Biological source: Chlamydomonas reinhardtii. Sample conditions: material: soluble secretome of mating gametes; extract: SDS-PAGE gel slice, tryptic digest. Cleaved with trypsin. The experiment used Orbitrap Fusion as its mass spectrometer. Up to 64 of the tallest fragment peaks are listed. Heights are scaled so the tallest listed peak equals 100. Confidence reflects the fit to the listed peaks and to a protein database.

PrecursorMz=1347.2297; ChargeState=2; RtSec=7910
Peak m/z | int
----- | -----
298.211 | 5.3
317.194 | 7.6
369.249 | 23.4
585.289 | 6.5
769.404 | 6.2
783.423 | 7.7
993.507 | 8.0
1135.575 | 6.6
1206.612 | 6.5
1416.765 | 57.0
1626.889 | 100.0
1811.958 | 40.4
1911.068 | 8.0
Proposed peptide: LALALGDEVGQPLPLAAASNAQYIAAR (90%)
Calculated mass: 2692.4548 Da | Precursor error: -3.7 ppm | Cleavages seen: 10 of 26 | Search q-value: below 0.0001 | From protein: 2-hydroxy-3-oxopropionate reductase (CHLRE_06g278148v5, A0A2K3DP15) | Protein positions: 327-353 | Observed mass: 2692.445 Da
Explained peaks:
y3+: 317.194
y9+: 993.507
y11+: 1135.575
y12+: 1206.612
y14+: 1416.765
y16+: 1626.889
y18+: 1811.958
y19+: 1911.068
b3+: 298.211
b4+: 369.249
b8+: 783.423